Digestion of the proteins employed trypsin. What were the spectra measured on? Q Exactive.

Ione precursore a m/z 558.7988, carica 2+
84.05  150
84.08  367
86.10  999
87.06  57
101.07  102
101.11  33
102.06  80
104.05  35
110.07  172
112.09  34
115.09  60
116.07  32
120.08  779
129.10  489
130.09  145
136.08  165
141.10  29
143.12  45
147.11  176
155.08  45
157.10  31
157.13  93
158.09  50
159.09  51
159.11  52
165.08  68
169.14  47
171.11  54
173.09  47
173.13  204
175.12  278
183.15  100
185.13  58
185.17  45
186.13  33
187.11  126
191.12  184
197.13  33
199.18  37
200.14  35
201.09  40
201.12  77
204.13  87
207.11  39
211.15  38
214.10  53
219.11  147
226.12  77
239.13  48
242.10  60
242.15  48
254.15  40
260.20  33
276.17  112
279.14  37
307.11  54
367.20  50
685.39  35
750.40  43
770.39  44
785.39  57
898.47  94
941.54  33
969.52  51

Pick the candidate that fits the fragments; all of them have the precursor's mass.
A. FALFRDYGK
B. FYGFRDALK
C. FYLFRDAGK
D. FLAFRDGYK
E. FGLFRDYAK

FALFRDYGK, option A. Count the b and y ions that match: 8 for A, 3 for B, 3 for C, 5 for D and 2 for E.

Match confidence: secure
Marked peaks:
y1+	147.11
y2+	204.13
y3+	367.20
y6+	785.39
y7+	898.47
y8+	969.52
b2+	219.11
b6+	750.40
y1-H2O+	129.10
y1-NH3+	130.09
y2-H2O+	186.13
y2-NH3+	187.11
a2+	191.12
internal AL-CO	157.13
internal AL	185.13
immonium K-NH3	84.08
immonium L/I	86.10
immonium K	101.11
immonium R-NH3	112.09
immonium F	120.08
immonium Y	136.08